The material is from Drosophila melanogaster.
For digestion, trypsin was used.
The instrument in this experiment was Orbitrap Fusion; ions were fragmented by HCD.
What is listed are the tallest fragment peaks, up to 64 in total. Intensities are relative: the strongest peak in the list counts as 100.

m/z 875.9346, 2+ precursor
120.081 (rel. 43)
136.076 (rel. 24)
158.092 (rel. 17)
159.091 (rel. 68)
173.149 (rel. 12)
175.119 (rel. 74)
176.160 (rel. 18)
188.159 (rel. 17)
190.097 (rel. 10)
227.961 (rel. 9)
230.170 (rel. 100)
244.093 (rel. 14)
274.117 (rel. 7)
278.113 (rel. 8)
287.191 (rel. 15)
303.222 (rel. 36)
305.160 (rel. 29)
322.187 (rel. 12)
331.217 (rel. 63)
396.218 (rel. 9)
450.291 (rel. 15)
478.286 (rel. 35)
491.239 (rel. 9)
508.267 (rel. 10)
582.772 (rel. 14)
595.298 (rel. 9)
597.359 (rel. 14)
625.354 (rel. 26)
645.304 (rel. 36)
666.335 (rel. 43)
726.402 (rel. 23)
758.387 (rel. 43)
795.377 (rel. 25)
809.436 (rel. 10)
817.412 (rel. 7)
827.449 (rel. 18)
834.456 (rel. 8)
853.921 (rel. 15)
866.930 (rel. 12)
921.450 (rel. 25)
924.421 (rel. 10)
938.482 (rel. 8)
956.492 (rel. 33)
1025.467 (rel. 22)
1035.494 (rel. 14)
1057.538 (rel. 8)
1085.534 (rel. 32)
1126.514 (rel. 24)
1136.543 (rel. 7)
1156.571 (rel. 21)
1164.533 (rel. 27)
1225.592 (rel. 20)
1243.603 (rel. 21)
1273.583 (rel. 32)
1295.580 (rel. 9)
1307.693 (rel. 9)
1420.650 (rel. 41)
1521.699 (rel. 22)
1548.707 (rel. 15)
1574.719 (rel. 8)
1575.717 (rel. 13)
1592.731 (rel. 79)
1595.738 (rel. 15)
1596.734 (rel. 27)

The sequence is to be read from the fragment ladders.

Precursor: m/z 875.9346; charge: 2+; neutral mass: 1749.855 Da.

y series, reading in from the C-terminus, initial value water plus a proton (19.018):
y1 175.119: +156.101 = R
y2 322.187: +147.068 = F
y3 508.267: +186.080 = W
y4 595.298: +87.031 = S
y5 666.335: +71.037 = A
y6 795.377: +129.042 = E
y7 924.421: +129.044 = E
y8 1025.467: +101.046 = T
y9 1126.514: +101.047 = T
y10 1273.583: +147.069 = F
y11 1420.650: +147.067 = F
What remains between the final y ion and the whole peptide (MH+)? 330.21 = T with the terminal +229.16

b series read N-terminus first; origin at a proton (1.007):
b1 331.217: +330.210 = T with the terminal +229.16
b2 478.286: +147.069 = F
b3 625.354: +147.068 = F
b4 726.402: +101.048 = T
b5 827.449: +101.047 = T
b6 956.492: +129.043 = E
b7 1085.534: +129.042 = E
b8 1156.571: +71.037 = A
b9 1243.603: +87.032 = S
From: last b ion; to: whole peptide (MH+ - H2O); difference: 489.25 = a gap of unknown composition

Peptide: [+229.1629]-TFFTTEEASWFR | calculated mass: 1749.857 Da.

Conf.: confident
Annotation: cleaved tag 230.17 | y1 175.12 | Imm-W 159.09 | b1 331.22 | Imm-F 120.08 | y5 666.34 | y11 1420.65 | a1 303.22 | b2 478.29 | b6 956.49 | b7 1085.53 | y10 1273.58 | y2-NH3 305.16 | b3 625.35 | y6 795.38 | y9 1126.51 | b4 726.40 | y8 1025.47 | b8 1156.57 | b9 1243.60 | b9-H2O 1225.59 | b5 827.45 | y1-NH3 158.09 | a2 450.29 | a3 597.36 | y2 322.19 | precursor-H2O 2+ 866.93 | y7 924.42 | y3 508.27 | b5-H2O 809.44 | y4 595.30 | y3-NH3 491.24 | a7 1057.54 | b6-H2O 938.48 | internal SW 274.12